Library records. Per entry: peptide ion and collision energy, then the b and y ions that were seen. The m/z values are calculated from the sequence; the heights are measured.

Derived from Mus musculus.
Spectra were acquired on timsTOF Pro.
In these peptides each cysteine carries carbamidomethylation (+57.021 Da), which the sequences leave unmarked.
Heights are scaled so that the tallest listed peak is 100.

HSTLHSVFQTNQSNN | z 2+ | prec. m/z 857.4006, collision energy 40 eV
326.146 100 b3+
334.136 66 y3+
439.230 57 b4+
462.194 79 y4+
576.237 57 y5+
576.289 83 b5+
663.321 92 b6+
677.285 96 y6+
762.389 81 b7+
805.344 69 y7+
909.458 32 b8+
952.412 31 y8+
1037.516 57 b9+

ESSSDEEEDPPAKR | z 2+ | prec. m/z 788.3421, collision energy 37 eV
391.146 84 b4+
568.357 91 y5+
683.383 36 y6+
812.426 69 y7+
893.301 67 b8+
941.469 100 y8+
1008.328 16 b9+

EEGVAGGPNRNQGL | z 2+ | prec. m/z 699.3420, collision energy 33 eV
316.114 68 b3+
317.182 100 y3+
415.182 63 b4+
431.225 42 y4+
486.219 47 b5+
543.241 57 b6+
587.326 44 y5+
600.262 57 b7+
798.422 75 y7+
811.358 50 b9+
855.443 72 y8+
912.465 81 y9+
967.459 79 b10+
983.502 71 y10+
1082.570 84 y11+

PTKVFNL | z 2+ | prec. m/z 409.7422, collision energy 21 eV
327.203 58 b3+
393.213 48 y3+
426.271 74 b4+
573.340 75 b5+
620.377 100 y5+
687.382 43 b6+
721.424 79 y6+

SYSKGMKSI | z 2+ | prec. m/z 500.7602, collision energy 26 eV
347.229 37 y3+
466.230 24 b4+
478.269 52 y4+
523.251 78 b5+
535.291 100 y5+
654.292 83 b6+
663.386 83 y6+
750.418 74 y7+
782.387 57 b7+
869.419 10 b8+
913.481 56 y8+

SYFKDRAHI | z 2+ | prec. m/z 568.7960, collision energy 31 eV
340.198 22 y3+
398.171 19 b3+
496.299 20 y4+
526.266 10 b4+
611.326 54 y5+
641.293 11 b5+
739.421 93 y6+
797.394 22 b6+
868.431 24 b7+
886.489 100 y7+
1005.490 15 b8+
1049.553 2 y8+

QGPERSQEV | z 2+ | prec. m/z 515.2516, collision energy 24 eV
568.284 75 b5+
618.321 36 y5+
655.316 63 b6+
747.363 100 y6+
783.374 47 b7+
844.416 93 y7+
901.437 45 y8+
912.417 47 b8+

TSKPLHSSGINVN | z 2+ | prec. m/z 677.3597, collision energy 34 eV
527.319 44 b5+
603.310 46 y6+
664.378 100 b6+
690.342 23 y7+
751.410 45 b7+
838.442 23 b8+
895.463 20 b9+
1008.547 62 b10+
1037.537 53 y10+

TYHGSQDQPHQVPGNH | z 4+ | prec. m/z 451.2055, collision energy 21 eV
327.141 59 y3+
337.648 44 b6++
395.162 42 b7++
402.177 34 b3+
424.194 45 y4+
443.220 55 y8++
459.191 51 b8++
459.199 43 b4+
507.249 34 y9++
523.262 33 y5+
546.231 68 b5+
564.763 100 y10++
576.247 53 b10++
640.276 35 b11++
651.321 31 y6+
674.289 38 b6+
689.810 55 b12++
789.316 65 b7+
885.433 47 y8+